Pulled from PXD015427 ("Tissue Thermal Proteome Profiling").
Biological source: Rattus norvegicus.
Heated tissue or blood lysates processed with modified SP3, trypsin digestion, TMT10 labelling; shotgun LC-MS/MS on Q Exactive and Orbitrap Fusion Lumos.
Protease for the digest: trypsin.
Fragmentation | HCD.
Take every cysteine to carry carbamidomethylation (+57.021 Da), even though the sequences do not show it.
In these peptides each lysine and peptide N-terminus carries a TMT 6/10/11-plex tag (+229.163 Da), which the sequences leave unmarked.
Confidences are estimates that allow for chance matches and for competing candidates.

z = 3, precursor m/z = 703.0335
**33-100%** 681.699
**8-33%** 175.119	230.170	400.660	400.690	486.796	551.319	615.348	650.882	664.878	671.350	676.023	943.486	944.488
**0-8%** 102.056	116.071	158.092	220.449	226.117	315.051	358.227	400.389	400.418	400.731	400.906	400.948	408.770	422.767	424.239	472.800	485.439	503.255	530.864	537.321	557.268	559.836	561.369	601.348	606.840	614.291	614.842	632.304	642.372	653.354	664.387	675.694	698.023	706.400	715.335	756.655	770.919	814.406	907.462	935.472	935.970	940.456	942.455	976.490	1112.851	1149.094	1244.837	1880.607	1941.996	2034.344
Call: QKEQEQVM(+15.99)EAQER
Match confidence: almost certain, 99%
Formula: C81[13C]8H149N23[15N]2O31S
Calculated mass: 2106.0781 Da
Share of listed intensity explained: 55%
Bond coverage: 9 of 12
Protein match: RCG28728, isoform CRA_a (Gbp4, A6HW65)
Taxon: Rattus norvegicus
Measured neutral mass: 2106.079 Da
Peak labels:
175.119 → y1
503.255 → y4
632.304 → y5
358.227 → b1
422.767 → b3++
486.796 → b4++
551.319 → b5++
615.348 → b6++
664.878 → b7++
158.092 → y1-NH3
614.291 → y5-H2O
715.335 → y6-CH4SO
814.406 → y7-CH4SO
942.455 → y8-CH4SO
606.840 → b6-NH3++
681.699 → prec-CH4SO+++
102.056 → E immonium
230.170 → cleaved tag